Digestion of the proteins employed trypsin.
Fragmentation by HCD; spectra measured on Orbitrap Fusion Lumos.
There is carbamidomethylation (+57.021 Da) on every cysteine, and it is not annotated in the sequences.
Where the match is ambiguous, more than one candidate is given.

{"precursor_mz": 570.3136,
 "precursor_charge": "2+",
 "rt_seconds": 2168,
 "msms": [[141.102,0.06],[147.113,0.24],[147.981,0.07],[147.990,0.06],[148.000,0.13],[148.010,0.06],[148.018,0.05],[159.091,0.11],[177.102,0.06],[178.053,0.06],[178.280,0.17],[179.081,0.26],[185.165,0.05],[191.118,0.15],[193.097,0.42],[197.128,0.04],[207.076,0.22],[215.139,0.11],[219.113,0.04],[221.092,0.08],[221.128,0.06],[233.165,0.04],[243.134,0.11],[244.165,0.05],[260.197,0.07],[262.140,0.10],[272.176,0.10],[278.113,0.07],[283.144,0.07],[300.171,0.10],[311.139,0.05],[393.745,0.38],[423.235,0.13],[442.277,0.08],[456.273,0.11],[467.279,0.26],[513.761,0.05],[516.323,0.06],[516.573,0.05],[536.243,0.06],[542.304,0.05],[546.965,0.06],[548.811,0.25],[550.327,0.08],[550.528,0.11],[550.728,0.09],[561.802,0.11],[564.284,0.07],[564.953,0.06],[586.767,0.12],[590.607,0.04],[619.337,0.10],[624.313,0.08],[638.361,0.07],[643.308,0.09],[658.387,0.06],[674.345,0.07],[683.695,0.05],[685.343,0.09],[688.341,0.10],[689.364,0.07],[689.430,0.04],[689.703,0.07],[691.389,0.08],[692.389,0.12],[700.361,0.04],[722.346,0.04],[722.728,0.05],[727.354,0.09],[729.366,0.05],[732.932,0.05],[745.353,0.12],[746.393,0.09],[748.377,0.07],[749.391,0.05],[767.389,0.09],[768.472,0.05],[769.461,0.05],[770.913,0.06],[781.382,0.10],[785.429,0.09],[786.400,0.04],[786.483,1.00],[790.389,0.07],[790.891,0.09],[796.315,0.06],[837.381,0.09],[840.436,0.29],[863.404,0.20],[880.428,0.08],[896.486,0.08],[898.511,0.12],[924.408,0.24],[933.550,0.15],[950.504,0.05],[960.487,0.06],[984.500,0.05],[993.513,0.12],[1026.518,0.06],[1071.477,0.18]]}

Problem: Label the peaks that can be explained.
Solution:
147.11: y1
179.08: a1
207.08: b1
215.14: y4-NH3++
260.20: y2
393.75: y7++
467.28: y8++
561.80: parent-NH3++
689.43: y6
768.47: y7-H2O
769.46: y7-NH3
786.48: y7
863.40: b7-NH3
880.43: b7
933.55: y8
993.51: b8

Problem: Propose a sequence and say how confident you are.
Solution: [Carbamyl]-YFPSRVSIK
Est. probability: 0.90
Alternatives: n/a

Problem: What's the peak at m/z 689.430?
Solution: The ion observed at m/z 689.430 is y6. It represents the last 6 residues (SRVSIK), charge 1+.

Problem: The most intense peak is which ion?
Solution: Ion: y7. m/z: 786.483. Corresponds to the last 7 residues (PSRVSIK), charge 1+.

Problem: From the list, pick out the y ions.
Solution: y1, y2, y6, y7 and y8.

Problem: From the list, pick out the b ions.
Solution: b1, b7 and b8.